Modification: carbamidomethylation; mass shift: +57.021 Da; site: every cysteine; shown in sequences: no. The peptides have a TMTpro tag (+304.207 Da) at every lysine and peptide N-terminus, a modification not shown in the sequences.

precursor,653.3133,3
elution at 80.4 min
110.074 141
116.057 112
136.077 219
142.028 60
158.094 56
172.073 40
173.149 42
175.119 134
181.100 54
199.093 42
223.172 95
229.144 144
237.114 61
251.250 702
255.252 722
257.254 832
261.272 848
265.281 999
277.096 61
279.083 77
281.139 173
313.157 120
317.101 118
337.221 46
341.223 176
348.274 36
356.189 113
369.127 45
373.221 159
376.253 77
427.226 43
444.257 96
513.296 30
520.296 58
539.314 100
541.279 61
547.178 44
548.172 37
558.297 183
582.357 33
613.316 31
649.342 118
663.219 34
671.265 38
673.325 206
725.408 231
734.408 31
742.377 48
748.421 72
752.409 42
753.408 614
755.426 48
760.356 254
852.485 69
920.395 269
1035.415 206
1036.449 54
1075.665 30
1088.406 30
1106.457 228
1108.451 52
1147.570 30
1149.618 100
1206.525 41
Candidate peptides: {"AYDVVADCSDNAPTR": 0.99}
Formula: C75[13C]7H129N21[15N]2O30S | Precursor error: +0.4 ppm | Cleavages seen: 12 of 14 | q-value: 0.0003 | Precursor neutral mass: 1956.918 Da | Stretches of unproven order: D3-V4, P13-T14
Ion assignments:
ion	m/z
imm Y	136.077
y1-NH3	158.094
y1	175.119
y3-NH3	356.189
y3	373.221
b1	376.253
y4-NH3	427.226
y4	444.257
b2	539.314
y5-NH3	541.279
y5	558.297
y6	673.325
b4	753.408
y7	760.356
b5	852.485
y8	920.395
y9	1035.415
y10	1106.457

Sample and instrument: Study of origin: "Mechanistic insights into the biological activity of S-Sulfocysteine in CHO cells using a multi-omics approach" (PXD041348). The sample was prepared from Cricetulus griseus. The sample: run type: fraction series; strain: CHO-K1 GS; material: cells; extract: tryptic peptides, high pH reversed-phase fraction; fraction: fraction 1. The peptides result from digestion with trypsin. MS instrument: timsTOF Pro.